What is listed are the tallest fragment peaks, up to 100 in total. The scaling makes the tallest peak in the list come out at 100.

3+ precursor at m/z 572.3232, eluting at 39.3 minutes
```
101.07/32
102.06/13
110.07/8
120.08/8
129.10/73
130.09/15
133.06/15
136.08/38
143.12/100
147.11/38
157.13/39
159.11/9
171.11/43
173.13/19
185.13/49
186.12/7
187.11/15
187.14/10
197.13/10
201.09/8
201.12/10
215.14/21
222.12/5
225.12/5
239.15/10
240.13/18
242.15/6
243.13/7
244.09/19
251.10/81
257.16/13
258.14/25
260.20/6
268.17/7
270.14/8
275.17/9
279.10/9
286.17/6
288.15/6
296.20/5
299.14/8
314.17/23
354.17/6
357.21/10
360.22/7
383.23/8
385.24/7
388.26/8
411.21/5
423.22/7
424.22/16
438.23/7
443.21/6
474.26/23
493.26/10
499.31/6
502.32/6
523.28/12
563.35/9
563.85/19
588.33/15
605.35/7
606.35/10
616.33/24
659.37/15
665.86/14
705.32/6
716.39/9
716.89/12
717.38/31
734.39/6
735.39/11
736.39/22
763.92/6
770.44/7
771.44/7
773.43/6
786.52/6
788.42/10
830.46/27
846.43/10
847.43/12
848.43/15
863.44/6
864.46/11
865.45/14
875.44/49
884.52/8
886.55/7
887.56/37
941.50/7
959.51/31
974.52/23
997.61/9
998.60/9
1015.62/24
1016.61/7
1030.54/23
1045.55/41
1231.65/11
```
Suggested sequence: GILTVSVAVSEGKPTEK [very strong]
PTMs: none
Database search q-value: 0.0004
Protein match: Alpha-crystallin (hspX, P9WMK1)
Species: Mycobacterium tuberculosis
Observed mass: 1713.948 Da
Order taken from the database: G1-I2, S6-V7, G12-K13, P14-E16
Annotation: {"a2": 143.12, "y1-H2O": 129.10, "y8": 875.44, "b2": 171.11, "y10": 1045.55, "y1": 147.11, "y2-H2O": 258.14, "y12²⁺": 616.33, "y9": 974.52, "y4": 474.26, "y6": 659.37, "y1-NH3": 130.09, "y13²⁺": 665.86, "Imm-E": 102.06, "y10²⁺": 523.28, "y14²⁺ 13C": 716.89, "y12": 1231.65, "y7": 788.42, "int VSVA": 357.21, "y14²⁺": 716.39, "int TVS-H2O": 270.14, "b4": 385.24, "y8²⁺": 438.23, "int VSV-H2O": 268.17, "int VSV": 286.17, "y15-H2O²⁺": 763.92, "int TVS": 288.15}
Probable co-eluting peptide: LAELEEALQK, 2+, precursor 572.32. Ions: b2 185.13, y2 275.17, b3 314.17, y3 388.26, y5 588.33, y6 717.38, y7 830.46, y8 959.51, y9 1030.54

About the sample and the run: The study covers Homo sapiens and Mycobacterium tuberculosis H37Rv. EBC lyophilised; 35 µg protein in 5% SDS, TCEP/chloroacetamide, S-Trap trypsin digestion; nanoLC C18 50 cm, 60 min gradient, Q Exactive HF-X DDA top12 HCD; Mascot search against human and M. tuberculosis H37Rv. Recorded for this sample: material: exhaled breath condensate; extract: total protein, trypsin digest. The protein sample was treated with trypsin for digestion. Tandem mass spectra were obtained on Q Exactive HF-X.